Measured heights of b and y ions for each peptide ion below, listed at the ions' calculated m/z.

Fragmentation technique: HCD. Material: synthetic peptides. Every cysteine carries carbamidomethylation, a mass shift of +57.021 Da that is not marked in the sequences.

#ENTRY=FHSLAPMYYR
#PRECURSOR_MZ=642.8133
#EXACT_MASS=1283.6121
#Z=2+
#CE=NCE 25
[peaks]
175.12, 3 y1+
285.13, 82 b2+
372.17, 18 b3+
485.25, 5 b4+
556.29, 19 b5+
569.28, 29 y9++
729.34, 40 y5+
800.38, 23 y6+
913.46, 26 y7+
947.44, 1 b8+
1000.49, 100 y8+

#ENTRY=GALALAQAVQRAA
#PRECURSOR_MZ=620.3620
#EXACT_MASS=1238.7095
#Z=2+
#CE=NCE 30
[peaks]
129.07, 2 b2+
161.09, 2 y2+
242.15, 59 b3+
313.19, 75 b4+
317.19, 21 y3+
372.21, 2 y7++
407.73, 2 y8++
426.27, 20 b5+
445.25, 25 y4+
464.27, 2 y9++
497.31, 13 b6+
499.79, 1 y10++
540.32, 6 b11++
544.32, 30 y5+
615.36, 41 y6+
625.37, 4 b7+
696.40, 7 b8+
743.42, 65 y7+
795.47, 3 b9+
814.45, 100 y8+
927.54, 48 y9+
998.57, 24 y10+
1079.63, 1 b11+
1111.66, 2 y11+

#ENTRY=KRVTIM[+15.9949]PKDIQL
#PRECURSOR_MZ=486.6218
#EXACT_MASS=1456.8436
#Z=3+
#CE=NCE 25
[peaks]
132.10, 37 y1+
260.16, 3 y2+
299.71, 3 b5++
357.21, 1 y6++
373.22, 15 b6++
485.32, 1 b4+
485.80, 3 b8++
543.31, 14 b9++
598.40, 5 b5+
599.85, 42 b10++
663.88, 100 b11++
665.38, 3 y11++
713.42, 10 y6+
745.44, 8 b6+

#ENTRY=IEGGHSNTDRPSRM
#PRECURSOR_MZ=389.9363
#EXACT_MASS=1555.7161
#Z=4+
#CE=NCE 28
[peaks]
243.13, 7 b2+
245.63, 2 y4++
323.68, 21 y5++
357.18, 7 b4+
400.86, 45 y10+++
419.86, 19 y11+++
431.71, 5 y7++
438.87, 100 y12+++
456.20, 5 b9++
481.88, 52 y13+++
488.74, 19 y8++
490.24, 14 y4+
532.25, 83 y9++
600.78, 7 y10++
629.29, 7 y11++
657.80, 7 y12++

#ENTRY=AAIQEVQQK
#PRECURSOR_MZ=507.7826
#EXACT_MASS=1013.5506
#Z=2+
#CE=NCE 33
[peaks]
143.08, 20 b2+
147.11, 12 y1+
256.17, 11 b3+
275.17, 18 y2+
380.20, 8 y6++
384.22, 2 b4+
403.23, 20 y3+
436.75, 11 y7++
502.30, 37 y4+
513.27, 5 b5+
612.34, 2 b6+
631.34, 89 y5+
759.40, 100 y6+
872.48, 33 y7+
943.52, 5 y8+

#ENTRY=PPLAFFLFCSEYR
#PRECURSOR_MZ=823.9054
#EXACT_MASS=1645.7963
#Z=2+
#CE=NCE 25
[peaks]
175.12, 7 y1+
195.11, 7 b2+
308.20, 27 b3+
338.18, 52 y2+
379.23, 39 b4+
526.30, 30 b5+
554.26, 11 y4+
673.37, 21 b6+
714.29, 23 y5+
726.85, 3 y11++
775.38, 100 y12++
786.45, 26 b7+
861.36, 52 y6+
933.52, 12 b8+
974.44, 39 y7+
1093.55, 7 b9+
1121.51, 52 y8+
1268.58, 38 y9+
1309.63, 25 b11+
1339.61, 31 y10+
1452.70, 14 y11+
1549.75, 8 y12+

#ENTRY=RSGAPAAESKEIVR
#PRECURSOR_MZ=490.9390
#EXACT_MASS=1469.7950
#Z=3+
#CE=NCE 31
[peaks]
175.12, 30 y1+
235.13, 16 b5++
270.65, 11 b6++
274.19, 9 y2+
306.17, 14 b7++
322.71, 18 y5++
366.22, 55 y6++
370.69, 8 b8++
372.20, 68 b4+
387.27, 31 y3+
414.20, 2 b9++
430.75, 9 y7++
466.26, 17 y8++
469.25, 9 b5+
478.25, 2 b10++
501.78, 2 y9++
516.31, 100 y4+
540.29, 87 b6+
542.77, 19 b11++
550.31, 10 y10++
585.83, 2 y11++
599.31, 8 b12++
611.33, 73 b7+
614.34, 2 y12++
644.41, 34 y5+
648.85, 3 b13++
657.85, 4 y13++
731.44, 67 y6+
740.37, 61 b8+
827.40, 23 b9+
860.48, 30 y7+
931.52, 15 y8+
955.50, 1 b10+
1002.56, 6 y9+
1099.61, 2 y10+